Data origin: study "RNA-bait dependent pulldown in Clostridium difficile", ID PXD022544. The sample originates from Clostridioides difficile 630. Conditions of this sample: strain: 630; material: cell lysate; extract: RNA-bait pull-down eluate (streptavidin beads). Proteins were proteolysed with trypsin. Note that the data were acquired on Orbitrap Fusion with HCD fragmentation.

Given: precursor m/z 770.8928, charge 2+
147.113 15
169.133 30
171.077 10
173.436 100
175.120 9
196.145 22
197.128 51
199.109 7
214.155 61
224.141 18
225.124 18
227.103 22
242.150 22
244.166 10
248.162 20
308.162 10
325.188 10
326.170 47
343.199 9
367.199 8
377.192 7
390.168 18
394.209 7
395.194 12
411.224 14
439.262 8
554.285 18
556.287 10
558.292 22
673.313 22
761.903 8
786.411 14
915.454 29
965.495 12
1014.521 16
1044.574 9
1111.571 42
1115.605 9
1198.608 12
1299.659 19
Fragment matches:
  147.113 y1
  248.162 y2
  411.224 y3
  558.292 y4
  673.313 y5
  786.411 y6
  915.454 y7
  1014.521 y8
  1111.571 y9
  556.287 y9++
  1198.608 y10
  1299.659 y11
  242.150 b2
  343.199 b3
  224.141 b2-H2O
  225.124 b2-NH3
  325.188 b3-H2O
  326.170 b3-NH3
  965.495 b9-H2O
  214.155 a2
  761.903 p-H2O++
  169.133 int. PV-CO
  197.128 int. PV
  554.285 int. PVEID
Peptide: QLTSPVEIDFYTK (0.90)
Modified residues: none
Cleavages seen: 11 of 12
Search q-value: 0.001
Protein: DNA primase (dnaG, Q18BX2)
Protein's organism: Clostridioides difficile
Measured neutral mass: 1539.771 Da
Order taken from the database: Q1-L2